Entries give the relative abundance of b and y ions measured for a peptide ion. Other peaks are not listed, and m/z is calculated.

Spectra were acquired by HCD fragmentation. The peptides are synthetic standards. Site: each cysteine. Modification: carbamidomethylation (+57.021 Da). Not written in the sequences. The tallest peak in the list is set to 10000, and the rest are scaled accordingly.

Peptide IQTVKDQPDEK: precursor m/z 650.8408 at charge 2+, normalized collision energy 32
147.113:1908 [y(1)]
242.150:7041 [b(2)]
276.155:5127 [y(2)]
343.198:2866 [b(3)]
391.182:567 [y(3)]
407.227:152 [b(7)²⁺]
430.211:542 [y(7)²⁺]
442.266:459 [b(4)]
479.746:223 [y(8)²⁺]
488.235:3940 [y(4)]
513.267:138 [b(9)²⁺]
530.269:2781 [y(9)²⁺]
570.361:150 [b(5)]
577.788:143 [b(10)²⁺]
594.299:3564 [y(10)²⁺]
616.294:2034 [y(5)]
685.388:1982 [b(6)]
731.321:3247 [y(6)]
813.446:1619 [b(7)]
859.416:4319 [y(7)]
958.484:3042 [y(8)]
1025.526:2260 [b(9)]
1059.532:10000 [y(9)]
1154.569:520 [b(10)]
1187.590:340 [y(10)]

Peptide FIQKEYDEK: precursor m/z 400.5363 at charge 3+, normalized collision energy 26
147.113:2639 [y(1)]
261.160:2003 [b(2)]
276.155:10000 [y(2)]
277.626:126 [y(4)²⁺]
323.682:220 [b(5)²⁺]
389.218:343 [b(3)]
391.182:2019 [y(3)]
406.195:1185 [y(6)²⁺]
470.225:3096 [y(7)²⁺]
517.313:128 [b(4)]
526.767:6841 [y(8)²⁺]
554.246:3530 [y(4)]
683.288:4814 [y(5)]
811.383:4822 [y(6)]
924.446:218 [b(7)]
939.442:604 [y(7)]

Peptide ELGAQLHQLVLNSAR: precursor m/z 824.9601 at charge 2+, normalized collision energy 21
175.119:2377 [y(1)]
243.134:2620 [b(2)]
333.188:1434 [y(3)]
447.231:3271 [y(4)]
499.251:1279 [b(5)]
560.315:7227 [y(5)]
612.335:2932 [b(6)]
639.867:2059 [y(11)²⁺]
659.383:3206 [y(6)]
675.386:2703 [y(12)²⁺]
749.394:4536 [b(7)]
760.439:3313 [y(14)²⁺]
772.468:2827 [y(7)]
877.453:2939 [b(8)]
900.526:6079 [y(8)]
990.537:2368 [b(9)]
1037.585:10000 [y(9)]
1089.605:3860 [b(10)]
1150.669:3818 [y(10)]
1202.689:3013 [b(11)]

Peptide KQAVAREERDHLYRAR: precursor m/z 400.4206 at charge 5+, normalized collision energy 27
110.071:304 [Imm-H]
175.119:357 [y(1)]
272.493:79 [y(6)³⁺]
339.706:114 [y(5)²⁺]
362.869:731 [y(8)³⁺]
392.227:131 [b(7)²⁺]
395.211:3176 [b(10)³⁺]
405.883:896 [y(9)³⁺]
408.235:10000 [y(6)²⁺]
456.749:93 [b(8)²⁺]
465.749:92 [y(7)²⁺]
543.799:220 [y(8)²⁺]
565.320:105 [y(4)]
678.405:101 [y(5)]

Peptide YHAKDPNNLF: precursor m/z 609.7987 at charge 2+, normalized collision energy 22
166.086:1213 [y(1)]
279.170:503 [y(2)]
301.130:4124 [b(2)]
372.167:617 [b(3)]
413.696:444 [b(7)²⁺]
470.717:1836 [b(8)²⁺]
527.259:10000 [b(9)²⁺]
528.267:2028 [y(9)²⁺]
604.309:818 [y(5)]
615.289:832 [b(5)]
719.336:516 [y(6)]
826.384:641 [b(7)]
847.431:1034 [y(7)]
918.468:4844 [y(8)]
940.427:806 [b(8)]

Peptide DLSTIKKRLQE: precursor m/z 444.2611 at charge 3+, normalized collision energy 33
148.060:734 [y(1)]
229.118:922 [b(2)]
276.119:134 [y(2)]
316.150:58 [b(3)]
337.203:41 [y(5)²⁺]
389.203:80 [y(3)]
401.251:1311 [y(6)²⁺]
457.793:1422 [y(7)²⁺]
508.317:1252 [y(8)²⁺]
528.332:166 [b(9)²⁺]
545.304:823 [y(4)]
551.833:10000 [y(9)²⁺]
592.362:84 [b(10)²⁺]
608.375:423 [y(10)²⁺]
673.399:2018 [y(5)]
801.494:1898 [y(6)]
914.578:558 [y(7)]
1015.626:31 [y(8)]

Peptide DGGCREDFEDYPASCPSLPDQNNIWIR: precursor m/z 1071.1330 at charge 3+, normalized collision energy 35
173.056:150 [b(2)]
175.119:2866 [y(1)]
288.203:1051 [y(2)]
351.208:89 [y(5)²⁺]
390.108:190 [b(4)]
469.177:166 [b(8)²⁺]
474.282:2661 [y(3)]
533.698:185 [b(9)²⁺]
546.209:546 [b(5)]
578.299:828 [y(9)²⁺]
587.366:743 [y(4)]
591.212:696 [b(10)²⁺]
634.841:195 [y(10)²⁺]
672.743:180 [b(11)²⁺]
675.252:1131 [b(6)]
701.409:727 [y(5)]
721.270:136 [b(12)²⁺]
726.883:135 [y(12)²⁺]
790.278:2783 [b(7)]
815.452:878 [y(6)]
937.347:554 [b(8)]
943.511:4517 [y(7)]
1058.538:1196 [y(8)]
1066.389:3008 [b(9)]
1077.431:87 [b(19)²⁺]
1155.591:10000 [y(9)]
1181.416:9146 [b(10)]
1268.675:508 [y(10)]
1344.480:2759 [b(11)]
1355.707:633 [y(11)]
1369.558:116 [b(24)²⁺]
1452.759:3262 [y(12)]
1512.570:316 [b(13)]
1599.602:231 [b(14)]
1612.790:291 [y(13)]
1699.822:158 [y(14)]
1759.632:115 [b(15)]
1770.859:89 [y(15)]

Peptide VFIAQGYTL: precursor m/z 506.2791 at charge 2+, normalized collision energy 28
132.102:10000 [y(1)]
233.150:7842 [y(2)]
247.144:6802 [b(2)]
360.228:1646 [b(3)]
431.265:912 [b(4)]
559.324:1015 [b(5)]
616.345:1807 [b(6)]
779.409:702 [b(7)]

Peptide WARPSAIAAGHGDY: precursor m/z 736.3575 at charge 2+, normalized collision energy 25
182.081:293 [y(1)]
258.124:87 [b(2)]
354.130:117 [y(3)]
414.225:1150 [b(3)]
427.238:121 [b(8)²⁺]
462.756:92 [b(9)²⁺]
491.188:1786 [y(4)]
491.267:171 [b(10)²⁺]
548.210:1882 [y(5)]
559.796:5342 [b(11)²⁺]
588.307:3906 [b(12)²⁺]
607.799:514 [y(12)²⁺]
619.247:1555 [y(6)]
643.318:221 [y(13)²⁺]
645.821:10000 [b(13)²⁺]
669.347:321 [b(6)]
690.284:1484 [y(7)]
782.431:1686 [b(7)]
803.368:236 [y(8)]
853.468:1606 [b(8)]
874.405:94 [y(9)]
924.505:2167 [b(9)]
981.526:3557 [b(10)]
1058.490:782 [y(11)]
1118.585:275 [b(11)]

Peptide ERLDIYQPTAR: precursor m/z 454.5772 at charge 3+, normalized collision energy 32
175.119:1381 [y(1)]
222.632:1183 [y(4)²⁺]
246.156:410 [y(2)]
257.635:89 [b(4)²⁺]
286.151:220 [b(2)]
347.204:1072 [y(3)]
444.257:10000 [y(4)]
514.262:6533 [b(4)]
572.315:948 [y(5)]
627.346:6426 [b(5)]
735.378:170 [y(6)]
790.409:2656 [b(6)]
918.468:444 [b(7)]